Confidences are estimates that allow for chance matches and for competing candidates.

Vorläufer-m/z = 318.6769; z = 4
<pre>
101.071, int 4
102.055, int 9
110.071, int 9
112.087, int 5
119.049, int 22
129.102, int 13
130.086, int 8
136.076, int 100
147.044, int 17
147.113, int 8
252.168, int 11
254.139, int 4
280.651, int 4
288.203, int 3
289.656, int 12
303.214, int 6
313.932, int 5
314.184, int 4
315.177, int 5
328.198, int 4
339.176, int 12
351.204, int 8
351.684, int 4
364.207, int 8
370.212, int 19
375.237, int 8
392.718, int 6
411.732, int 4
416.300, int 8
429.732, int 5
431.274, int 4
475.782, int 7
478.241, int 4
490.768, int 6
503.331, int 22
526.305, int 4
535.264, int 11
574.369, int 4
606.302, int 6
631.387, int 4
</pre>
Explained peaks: 112.087 Imm-R-NH3 | 129.102 y1-H2O | 130.086 y1-NH3 | 136.076 Imm-Y | 147.113 y1 | 252.168 y4^2+ | 303.214 y2 | 315.177 GTR internal | 351.204 y9^3+ | 370.212 y10^3+ | 416.300 y3 | 475.782 y8^2+ | 478.241 b4 | 503.331 y4 | 526.305 y9^2+ | 574.369 y5 | 631.387 y6
Peptide candidates:
#1 YGTRYGASLRK [99%]
Mods: none
Calculated monoisotopic mass: 1270.6782 Da
Mass error: +0.2 ppm
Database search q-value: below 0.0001
Protein match: Large ribosomal subunit protein eL43 (Rpl37a, P61514)
Residues the ladder does not order: none

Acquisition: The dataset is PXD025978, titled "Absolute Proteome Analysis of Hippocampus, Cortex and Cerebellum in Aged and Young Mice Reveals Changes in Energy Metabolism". Sample: Mus musculus. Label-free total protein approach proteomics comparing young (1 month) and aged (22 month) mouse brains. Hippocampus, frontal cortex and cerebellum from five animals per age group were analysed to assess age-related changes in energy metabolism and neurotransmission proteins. Sample conditions: strain: C57BL/10J; extract: SDS lysate, MED FASP LysC and trypsin digest. Cleavage enzyme: trypsin. Precursors were fragmented using HCD; instrument: Q Exactive HF.